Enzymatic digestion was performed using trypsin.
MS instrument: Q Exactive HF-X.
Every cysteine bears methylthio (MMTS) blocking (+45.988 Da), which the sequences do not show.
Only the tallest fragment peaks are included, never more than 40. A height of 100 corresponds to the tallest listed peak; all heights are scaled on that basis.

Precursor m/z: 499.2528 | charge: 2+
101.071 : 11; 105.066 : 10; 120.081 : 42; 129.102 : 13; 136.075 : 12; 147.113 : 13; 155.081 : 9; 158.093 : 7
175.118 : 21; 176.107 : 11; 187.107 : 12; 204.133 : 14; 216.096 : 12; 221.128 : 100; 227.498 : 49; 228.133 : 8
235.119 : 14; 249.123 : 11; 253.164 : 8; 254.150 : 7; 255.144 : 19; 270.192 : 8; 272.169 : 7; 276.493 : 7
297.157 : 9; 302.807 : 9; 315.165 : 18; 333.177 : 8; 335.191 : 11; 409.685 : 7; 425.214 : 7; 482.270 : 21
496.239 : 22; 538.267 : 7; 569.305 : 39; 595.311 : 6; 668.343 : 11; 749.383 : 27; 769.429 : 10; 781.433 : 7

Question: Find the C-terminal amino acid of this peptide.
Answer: Lysine, i.e. K.

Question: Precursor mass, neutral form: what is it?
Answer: The calculation (m/z − 1.00728) × 2 returns 996.491 Da.

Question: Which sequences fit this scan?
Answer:
1. TFGPVYEGK 99%

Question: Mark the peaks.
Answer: 120.081 is immonium F, 129.102 is y1-H2O, 136.075 is immonium Y, 147.113 is y1, 155.081 is GP internal, 187.107 is y2-NH3, 204.133 is y2, 221.128 is a2, 249.123 is b2, 254.150 is GPV internal, 315.165 is y3-H2O, 333.177 is y3, 496.239 is y4, 595.311 is y5, 749.383 is y7

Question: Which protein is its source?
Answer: ATP-dependent RNA helicase DDX50 (DDX50, Q9BQ39), residues 167 to 175.